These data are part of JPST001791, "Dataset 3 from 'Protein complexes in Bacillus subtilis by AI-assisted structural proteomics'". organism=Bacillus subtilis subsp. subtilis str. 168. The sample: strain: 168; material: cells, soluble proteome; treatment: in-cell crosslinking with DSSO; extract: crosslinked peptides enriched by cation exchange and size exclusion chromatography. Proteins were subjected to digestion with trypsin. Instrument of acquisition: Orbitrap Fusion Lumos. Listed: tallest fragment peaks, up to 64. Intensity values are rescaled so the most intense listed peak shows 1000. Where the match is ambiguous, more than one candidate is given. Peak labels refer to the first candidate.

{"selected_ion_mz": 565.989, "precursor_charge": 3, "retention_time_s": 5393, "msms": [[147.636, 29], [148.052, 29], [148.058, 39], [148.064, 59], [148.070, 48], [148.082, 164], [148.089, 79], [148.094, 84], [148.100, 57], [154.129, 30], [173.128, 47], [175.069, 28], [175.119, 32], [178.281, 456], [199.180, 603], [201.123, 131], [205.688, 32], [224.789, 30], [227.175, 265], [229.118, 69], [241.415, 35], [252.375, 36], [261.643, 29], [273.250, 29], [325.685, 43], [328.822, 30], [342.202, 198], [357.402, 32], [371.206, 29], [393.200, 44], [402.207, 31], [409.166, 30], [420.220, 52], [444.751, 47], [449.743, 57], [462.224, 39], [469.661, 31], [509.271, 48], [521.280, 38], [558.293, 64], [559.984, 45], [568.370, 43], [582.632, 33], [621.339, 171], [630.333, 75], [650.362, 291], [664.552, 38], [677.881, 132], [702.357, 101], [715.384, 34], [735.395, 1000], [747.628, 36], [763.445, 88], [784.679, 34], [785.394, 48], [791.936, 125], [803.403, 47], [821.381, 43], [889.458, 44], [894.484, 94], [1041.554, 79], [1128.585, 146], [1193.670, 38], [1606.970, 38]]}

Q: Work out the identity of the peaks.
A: 173.128 -> internal LS-28, 175.119 -> y1, 199.180 -> a2, 201.123 -> internal LS, 227.175 -> b2, 229.118 -> internal ID, 325.685 -> y5(2+), 342.202 -> b3, 521.280 -> y8(2+), 559.984 -> precursor-18(3+), 568.370 -> b5, 621.339 -> y10(2+), 650.362 -> y5, 677.881 -> y11(2+), 735.395 -> y12(2+), 763.445 -> y6, 791.936 -> y13(2+), 894.484 -> y7, 1041.554 -> y8, 1128.585 -> y9

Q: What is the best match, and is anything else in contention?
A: LIDLLSFMLPSYKR
Match probability: 99%

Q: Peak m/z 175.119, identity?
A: m/z 175.119 is labelled y1, which refers to the last residue (R), charge 1+.

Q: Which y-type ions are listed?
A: y1, y5, y6, y7, y8, y9, y10, y11, y12 and y13.

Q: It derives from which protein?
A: Nucleotide-binding protein YvcJ (yvcJ, O06973), residues 233 to 246.

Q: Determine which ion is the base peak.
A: m/z 735.395 is y12(2+): the last 12 residues (DLLSFMLPSYKR), charge 2+.